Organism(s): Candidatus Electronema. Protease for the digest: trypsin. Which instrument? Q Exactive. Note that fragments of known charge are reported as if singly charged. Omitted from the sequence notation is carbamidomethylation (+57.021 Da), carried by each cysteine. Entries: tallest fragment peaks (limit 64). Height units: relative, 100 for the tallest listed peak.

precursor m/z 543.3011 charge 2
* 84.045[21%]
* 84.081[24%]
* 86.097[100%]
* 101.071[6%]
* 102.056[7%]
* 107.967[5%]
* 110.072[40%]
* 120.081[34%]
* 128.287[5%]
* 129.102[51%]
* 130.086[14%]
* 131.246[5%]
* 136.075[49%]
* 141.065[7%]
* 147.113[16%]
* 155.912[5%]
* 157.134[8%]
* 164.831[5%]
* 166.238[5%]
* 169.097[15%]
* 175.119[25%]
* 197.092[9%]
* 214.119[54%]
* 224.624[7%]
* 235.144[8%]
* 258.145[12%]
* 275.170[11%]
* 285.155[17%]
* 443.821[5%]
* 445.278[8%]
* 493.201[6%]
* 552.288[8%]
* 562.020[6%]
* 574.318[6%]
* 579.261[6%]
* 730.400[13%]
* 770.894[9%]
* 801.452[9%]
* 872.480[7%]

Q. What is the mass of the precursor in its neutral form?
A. Neutral mass = 2 × (m/z − 1.00728) = 1084.588 Da.

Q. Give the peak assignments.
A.
- 84.045: immonium E-H2O
- 84.081: immonium K-NH3
- 86.097: immonium L/I
- 101.071: immonium Q
- 102.056: immonium E
- 129.102: y1-H2O+
- 130.086: y1-NH3+
- 147.113: y1+
- 197.092: b2-NH3+
- 214.119: b2+
- 258.145: y2-NH3+
- 275.170: y2+
- 285.155: b3+
- 445.278: y4+
- 574.318: y5+
- 730.400: y7+
- 801.452: y8+
- 872.480: y9+

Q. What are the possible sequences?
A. VNAAGVEGIQK (very high, 99%)

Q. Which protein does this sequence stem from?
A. Protein-disulfide isomerase (CDV28_10743, A0A521G2Y4), residues 270 to 280.